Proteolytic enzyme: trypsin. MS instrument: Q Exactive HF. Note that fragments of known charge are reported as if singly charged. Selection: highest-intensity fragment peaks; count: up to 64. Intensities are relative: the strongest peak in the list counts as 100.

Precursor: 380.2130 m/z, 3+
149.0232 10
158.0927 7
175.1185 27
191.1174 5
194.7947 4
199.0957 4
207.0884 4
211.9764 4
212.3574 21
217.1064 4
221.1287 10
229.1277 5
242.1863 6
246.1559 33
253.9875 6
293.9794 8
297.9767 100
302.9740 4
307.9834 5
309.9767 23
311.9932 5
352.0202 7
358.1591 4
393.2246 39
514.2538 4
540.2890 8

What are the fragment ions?
175.12 y1+ +R | 246.16 y2+ +A | 393.22 y3+ +F | 540.29 y4+ +F | 242.19 b2+ +LK | 158.09 y1-NH3+ | 229.13 y2-NH3+ | 358.16 internal-LED

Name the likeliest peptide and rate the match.
LKLEDFFAR, probability 99%

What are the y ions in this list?
y1, y2, y3 and y4.

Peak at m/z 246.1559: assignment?
m/z 246.1559 is labelled y2+, which refers to the last 2 residues (AR), charge 1+.